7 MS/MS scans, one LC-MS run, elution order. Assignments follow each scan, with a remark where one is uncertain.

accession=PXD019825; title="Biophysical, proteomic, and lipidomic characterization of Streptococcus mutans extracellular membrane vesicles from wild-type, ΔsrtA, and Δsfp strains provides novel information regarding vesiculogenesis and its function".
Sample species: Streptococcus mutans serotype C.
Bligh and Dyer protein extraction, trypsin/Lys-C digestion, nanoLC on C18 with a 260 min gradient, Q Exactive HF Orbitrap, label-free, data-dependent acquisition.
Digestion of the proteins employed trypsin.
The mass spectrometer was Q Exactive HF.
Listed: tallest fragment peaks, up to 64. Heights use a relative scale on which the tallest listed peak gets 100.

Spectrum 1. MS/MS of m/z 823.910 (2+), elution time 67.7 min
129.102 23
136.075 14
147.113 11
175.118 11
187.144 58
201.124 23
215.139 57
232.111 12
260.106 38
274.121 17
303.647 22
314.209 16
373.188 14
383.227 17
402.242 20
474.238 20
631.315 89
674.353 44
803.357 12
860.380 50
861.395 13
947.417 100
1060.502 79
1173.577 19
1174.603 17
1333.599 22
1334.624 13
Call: TIVC(+57.02)IISGGN(+0.98)NDINR
Estimated probability: 0.95
Matched peaks: y9 (947.42); y5 (631.32); y10 (1060.50); a2 (187.14); b2 (215.14); y8 (860.38); int(VC(+57.02)) (260.11); int(IS) (201.12); y12 (1333.60); b4 (474.24); y3 (402.24); y11 (1173.58); int(C(+57.02)I) (274.12); b3 (314.21); int(IVC(+57.02)) (373.19); y7 (803.36); int(VC(+57.02)-CO) (232.11); y1 (175.12)

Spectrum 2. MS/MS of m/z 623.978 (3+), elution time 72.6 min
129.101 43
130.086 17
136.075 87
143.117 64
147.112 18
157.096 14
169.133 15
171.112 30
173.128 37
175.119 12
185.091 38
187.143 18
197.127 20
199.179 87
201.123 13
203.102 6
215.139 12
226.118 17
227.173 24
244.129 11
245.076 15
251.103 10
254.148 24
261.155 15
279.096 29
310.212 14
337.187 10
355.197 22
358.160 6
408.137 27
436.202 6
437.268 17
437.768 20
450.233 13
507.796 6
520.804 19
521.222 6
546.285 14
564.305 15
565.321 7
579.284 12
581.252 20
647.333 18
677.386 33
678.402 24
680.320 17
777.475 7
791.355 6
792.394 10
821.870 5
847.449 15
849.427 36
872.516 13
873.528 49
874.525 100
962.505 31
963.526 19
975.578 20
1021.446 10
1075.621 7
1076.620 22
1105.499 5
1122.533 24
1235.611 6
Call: IIYDELC(+57.02)LGDIKDSSK selected as M+1
Estimated probability: 0.99
Matched peaks: imm. Y (136.08); a2 (199.18); y1-H2O (129.10); y8 (849.43); y6 (677.39); y9 (962.51); int(YDE) (408.14); b2 (227.17); y10 (1122.53); y1 (147.11); y1-NH3 (130.09); y5 (564.31); y5-H2O (546.29); y7 (792.39); int(IYDE) (521.22); y4 (436.20); y11 (1235.61); int(DEL) (358.16); y10-NH3 (1105.50); y14++ (821.87)

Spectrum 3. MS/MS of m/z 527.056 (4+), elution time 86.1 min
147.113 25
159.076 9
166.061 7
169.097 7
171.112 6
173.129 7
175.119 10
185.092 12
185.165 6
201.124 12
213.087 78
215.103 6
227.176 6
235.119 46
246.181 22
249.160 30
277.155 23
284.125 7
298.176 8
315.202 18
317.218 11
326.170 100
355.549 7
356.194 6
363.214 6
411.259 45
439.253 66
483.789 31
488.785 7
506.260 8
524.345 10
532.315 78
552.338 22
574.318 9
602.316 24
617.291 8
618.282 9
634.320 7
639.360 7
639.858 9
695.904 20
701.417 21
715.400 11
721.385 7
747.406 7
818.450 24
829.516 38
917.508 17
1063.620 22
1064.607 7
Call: IPDIIYIVDPHKE(+14.02)QIAVK
Estimated probability: 0.85
Matched peaks: b3 (326.17); int(PD) (213.09); y9++ (532.32); b4 (439.25); int(PH) (235.12); a4 (411.26); y7 (829.52); y8++ (483.79); int(IY-CO) (249.16); y1 (147.11); int(PDIIY) (602.32); int(IY) (277.16); y2 (246.18); y9 (1063.62); b5 (552.34); y6 (701.42); y12++ (695.90); int(PD-CO) (185.09); b6 (715.40); y3 (317.22); a5 (524.35); y11++ 13C (639.86); a3 (298.18); y11++ (639.36); int(VD) (215.10); int(AV) (171.11); int(PHK) (363.21); int(II) (227.18)

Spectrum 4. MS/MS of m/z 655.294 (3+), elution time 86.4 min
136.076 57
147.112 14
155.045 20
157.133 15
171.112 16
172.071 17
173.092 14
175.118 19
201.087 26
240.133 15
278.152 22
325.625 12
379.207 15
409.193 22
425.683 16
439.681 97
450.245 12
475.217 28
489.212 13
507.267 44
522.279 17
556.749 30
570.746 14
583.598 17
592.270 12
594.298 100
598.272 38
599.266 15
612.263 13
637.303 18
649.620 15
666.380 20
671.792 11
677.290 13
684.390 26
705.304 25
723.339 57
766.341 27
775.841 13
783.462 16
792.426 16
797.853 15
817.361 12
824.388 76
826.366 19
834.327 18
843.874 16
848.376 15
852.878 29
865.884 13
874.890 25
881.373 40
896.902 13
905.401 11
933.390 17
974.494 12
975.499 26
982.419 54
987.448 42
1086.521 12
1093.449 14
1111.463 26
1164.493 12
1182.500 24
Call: GNPTLEVEVYTESGAFGR plus a calcium ion in place of two protons (+37.947 Da), site not determined
Estimated probability: 0.90
Matched peaks: y6 (594.30); y8 (824.39); y7 (723.34); imm. Y (136.08); y5 (507.27); y9 (987.45); y16+++ (598.27); b2-NH3 (155.05); y1 (175.12); b2 (172.07); parent-NH3+++ (649.62); y3 (379.21); y15++ (848.38); y14++ (797.85); y16++ (896.90); y4 (450.25); y10 (1086.52)

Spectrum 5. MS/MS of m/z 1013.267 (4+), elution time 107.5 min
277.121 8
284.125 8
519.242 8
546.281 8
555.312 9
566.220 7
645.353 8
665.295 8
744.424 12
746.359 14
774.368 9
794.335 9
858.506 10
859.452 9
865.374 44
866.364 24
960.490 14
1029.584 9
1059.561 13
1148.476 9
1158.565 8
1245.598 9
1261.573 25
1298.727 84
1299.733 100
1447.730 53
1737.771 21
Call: QTDKGYVPILEN(+0.98)GTRVDTVNASELPGSFVTINLDQEK selected as M+1
Estimated probability: 0.30
Close rivals: QTDKGYVPILENGTRVDTVNASELPGSFVTINLDQEK selected as M+2 [0.20]; QTDKGYVPILENGTRVDTVN(+0.98)ASELPGSFVTINLDQEK selected as M+1 [0.05]
Matched peaks under the best match: y13 (1447.73); y6 (746.36); y8 (960.49); y9 (1059.56); y7 (859.45); b7-H2O (774.37); y4 (519.24)

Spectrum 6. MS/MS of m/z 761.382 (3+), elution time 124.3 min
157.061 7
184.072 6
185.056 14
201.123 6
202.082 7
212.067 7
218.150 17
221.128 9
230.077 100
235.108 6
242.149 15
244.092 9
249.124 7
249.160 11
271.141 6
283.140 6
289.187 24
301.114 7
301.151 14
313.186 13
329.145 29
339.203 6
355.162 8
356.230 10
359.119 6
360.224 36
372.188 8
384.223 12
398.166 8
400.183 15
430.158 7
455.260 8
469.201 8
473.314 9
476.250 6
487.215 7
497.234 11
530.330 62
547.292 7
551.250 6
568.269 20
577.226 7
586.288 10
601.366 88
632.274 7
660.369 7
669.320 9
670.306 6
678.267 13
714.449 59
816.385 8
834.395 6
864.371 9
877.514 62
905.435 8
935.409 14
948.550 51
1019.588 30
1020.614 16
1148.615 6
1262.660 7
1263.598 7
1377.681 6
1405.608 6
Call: N(+0.98)NVASVTFADNEAAYLAGIAAAK
Estimated probability: 0.60
Close rivals: NN(+0.98)VASVTFADNEAAYLAGIAAAK [0.40]
Matched peaks under the best match: b2 (230.08); y7 (601.37); y6 (530.33); y9 (877.51); y8 (714.45); y10 (948.55); y4 (360.22); y11 (1019.59); b3 (329.15); y3 (289.19); b6-H2O (568.27); y2 (218.15); b4 (400.18); int(LAG) (242.15); a3 (301.15); int(AGIA) (313.19); b6 (586.29); int(NE) (244.09); b7-H2O (669.32); int(TF-CO) (221.13); a4 (372.19); b5-H2O (469.20); b9 (905.44); b8-H2O (816.39); a2 (202.08); int(ADNE) (430.16); b2-H2O (212.07); b5 (487.22); int(ADN) (301.11); int(TF) (249.12); y2-NH3 (201.12); b7-NH3 (670.31); int(DNE) (359.12); b8 (834.40); int(AY) (235.11)

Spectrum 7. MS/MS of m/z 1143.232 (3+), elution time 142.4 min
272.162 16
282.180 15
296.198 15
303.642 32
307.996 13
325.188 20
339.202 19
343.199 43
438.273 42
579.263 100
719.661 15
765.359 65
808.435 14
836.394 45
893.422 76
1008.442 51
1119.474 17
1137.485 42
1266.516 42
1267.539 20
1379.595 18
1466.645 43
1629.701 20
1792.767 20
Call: ITVAAPIAVTGESALAGIYYSLEEN(+0.98)GASVSEESK
Estimated probability: 0.90
Matched peaks: y5 (579.26); y9 (893.42); y7 (765.36); y10 (1008.44); y8 (836.39); int(TVAA) (343.20); y14 (1466.65); y12 (1266.52); b5-H2O (438.27); y11 (1137.49); y16 (1792.77); y15 (1629.70); int(VAAP) (339.20); y13 (1379.60); y11-H2O (1119.47); int(TVA) (272.16); int(API) (282.18); b3-H2O (296.20)